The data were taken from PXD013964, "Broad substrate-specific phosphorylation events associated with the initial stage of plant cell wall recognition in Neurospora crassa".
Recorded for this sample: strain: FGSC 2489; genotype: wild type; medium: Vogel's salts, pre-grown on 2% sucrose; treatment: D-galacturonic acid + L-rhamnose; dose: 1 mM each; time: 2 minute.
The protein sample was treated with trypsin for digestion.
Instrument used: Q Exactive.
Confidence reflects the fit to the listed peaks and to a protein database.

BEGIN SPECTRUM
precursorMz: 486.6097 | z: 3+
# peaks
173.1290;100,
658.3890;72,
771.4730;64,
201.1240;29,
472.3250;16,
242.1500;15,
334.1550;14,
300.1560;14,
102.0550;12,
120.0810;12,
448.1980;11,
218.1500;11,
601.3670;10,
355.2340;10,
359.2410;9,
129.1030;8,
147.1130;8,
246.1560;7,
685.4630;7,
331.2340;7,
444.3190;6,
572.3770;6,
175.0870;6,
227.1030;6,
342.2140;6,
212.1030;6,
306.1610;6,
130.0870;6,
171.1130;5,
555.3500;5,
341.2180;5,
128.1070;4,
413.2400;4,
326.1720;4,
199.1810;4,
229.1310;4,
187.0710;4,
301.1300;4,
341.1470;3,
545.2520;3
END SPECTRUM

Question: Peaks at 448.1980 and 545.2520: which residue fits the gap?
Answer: For a gap of 97.0540, the match is proline (P), with residue mass 97.0528.

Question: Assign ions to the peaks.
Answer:
147.1130  y1
218.1500  y2
331.2340  y3
444.3190  y4
572.3770  y5
685.4630  y6
334.1550  b2
448.1980  b3
545.2520  b4
129.1030  y1-H2O
130.0870  y1-NH3
201.1240  y2-NH3
555.3500  y5-NH3
306.1610  a2
326.1720  internal PEV
341.1470  internal NPE
341.2180  internal VIQ
355.2340  internal IQL
102.0550  immonium E
120.0810  immonium F

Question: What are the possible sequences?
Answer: FWNPEVIQLIAK (prob. 99%)

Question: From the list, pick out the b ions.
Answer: b2, b3 and b4.

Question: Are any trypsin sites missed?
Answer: No site was missed.

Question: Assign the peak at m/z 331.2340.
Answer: m/z 331.2340 is identified as y3, representing the last 3 residues (IAK), charge 1+.

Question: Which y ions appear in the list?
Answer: y1, y2, y3, y4, y5 and y6.